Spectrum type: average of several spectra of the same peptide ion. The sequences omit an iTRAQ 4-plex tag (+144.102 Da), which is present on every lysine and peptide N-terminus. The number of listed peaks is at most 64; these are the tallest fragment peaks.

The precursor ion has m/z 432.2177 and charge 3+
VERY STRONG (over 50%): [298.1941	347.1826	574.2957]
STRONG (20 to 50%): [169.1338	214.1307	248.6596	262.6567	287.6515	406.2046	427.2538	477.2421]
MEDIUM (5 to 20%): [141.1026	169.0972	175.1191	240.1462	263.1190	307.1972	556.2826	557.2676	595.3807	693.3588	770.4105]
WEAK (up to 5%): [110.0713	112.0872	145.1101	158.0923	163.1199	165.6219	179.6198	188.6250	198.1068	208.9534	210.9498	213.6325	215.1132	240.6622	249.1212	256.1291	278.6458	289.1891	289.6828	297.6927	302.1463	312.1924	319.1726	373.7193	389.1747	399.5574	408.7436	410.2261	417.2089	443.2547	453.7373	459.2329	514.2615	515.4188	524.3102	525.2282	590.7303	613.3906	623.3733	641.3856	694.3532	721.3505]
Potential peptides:
1. RGS[Phospho]PVPASSGR (high, 99%)
PTMs: phosphorylation on S3; Calculated mass: 1293.6312 Da; Matched intensity: 64%; Bond coverage: 7 of 10; Protein: Ribosomal protein S6 kinase alpha-4 (Rps6ka4, Q9Z2B9); Residues: 743-753; Stretches of unproven order: R1-G2, P4-V5, S9-G10
Labelled peaks: 112.0872 imm(R-NH3); 141.1026 int PA-CO; 145.1101 intact tag; 158.0923 y1-NH3; 169.0972 int PA; 175.1191 y1; 179.6198 b2(2+); 214.1307 b3-H3PO4(2+); 215.1132 y2-NH3; 256.1291 int PAS; 262.6567 b4-H3PO4(2+); 263.1190 b3(2+); 278.6458 y6-H2O(2+); 287.6515 y6(2+); 302.1463 y3-NH3; 312.1924 b5-H3PO4(2+); 319.1726 y3; 389.1747 y4-NH3; 399.5574 p-H3PO4(3+); 406.2046 y4; 427.2538 b3-H3PO4; 459.2329 y5-H2O; 477.2421 y5; 524.3102 b4-H3PO4; 525.2282 b3; 556.2826 y6-H2O; 557.2676 y6-NH3; 574.2957 y6; 623.3733 b5-H3PO4; 693.3588 a5; 694.3532 a5 iso1; 721.3505 b5; 770.4105 y8

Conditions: Species of origin: Mus musculus. Fragmentation type: HCD.